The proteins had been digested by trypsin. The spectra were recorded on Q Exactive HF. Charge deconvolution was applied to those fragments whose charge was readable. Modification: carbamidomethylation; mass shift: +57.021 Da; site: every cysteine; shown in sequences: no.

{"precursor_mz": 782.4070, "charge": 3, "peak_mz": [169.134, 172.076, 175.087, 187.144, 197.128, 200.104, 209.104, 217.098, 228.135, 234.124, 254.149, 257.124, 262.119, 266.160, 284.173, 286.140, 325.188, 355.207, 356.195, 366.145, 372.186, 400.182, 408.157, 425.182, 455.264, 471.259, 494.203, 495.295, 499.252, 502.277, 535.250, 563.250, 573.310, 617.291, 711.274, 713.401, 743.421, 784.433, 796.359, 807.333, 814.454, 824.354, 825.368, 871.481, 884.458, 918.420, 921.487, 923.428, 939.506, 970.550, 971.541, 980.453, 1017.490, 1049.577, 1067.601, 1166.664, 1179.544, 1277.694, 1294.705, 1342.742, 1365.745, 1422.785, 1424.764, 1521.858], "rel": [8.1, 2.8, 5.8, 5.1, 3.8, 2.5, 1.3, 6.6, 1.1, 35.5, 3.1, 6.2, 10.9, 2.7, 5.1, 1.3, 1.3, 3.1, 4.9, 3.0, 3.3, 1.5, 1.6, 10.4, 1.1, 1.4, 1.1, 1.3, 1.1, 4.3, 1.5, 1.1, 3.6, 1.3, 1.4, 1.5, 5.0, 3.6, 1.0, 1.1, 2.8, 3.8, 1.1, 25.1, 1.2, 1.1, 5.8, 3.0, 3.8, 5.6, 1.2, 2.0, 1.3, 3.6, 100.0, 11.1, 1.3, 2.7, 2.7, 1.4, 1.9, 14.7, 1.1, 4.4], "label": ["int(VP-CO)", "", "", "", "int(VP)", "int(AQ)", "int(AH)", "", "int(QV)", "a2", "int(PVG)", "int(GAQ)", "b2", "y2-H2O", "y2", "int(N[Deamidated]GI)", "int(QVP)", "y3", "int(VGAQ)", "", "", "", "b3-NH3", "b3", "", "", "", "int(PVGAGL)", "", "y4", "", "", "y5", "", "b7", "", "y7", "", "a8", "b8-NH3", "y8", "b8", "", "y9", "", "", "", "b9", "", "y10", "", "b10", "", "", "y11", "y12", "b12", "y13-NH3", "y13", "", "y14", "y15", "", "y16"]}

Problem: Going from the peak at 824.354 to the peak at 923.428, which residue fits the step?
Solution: Between the peaks lies a gap of 99.074, matching valine (V), for which the residue mass is 99.068.

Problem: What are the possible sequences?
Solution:
1. NFYGGN[Deamidated]GIVGAQVPVGAGLAFAHK, probable

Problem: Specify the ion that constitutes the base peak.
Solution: The m/z 1067.601 peak is y11, meaning the last 11 residues (PVGAGLAFAHK), charge 1+.

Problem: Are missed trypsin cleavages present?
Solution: No site was missed.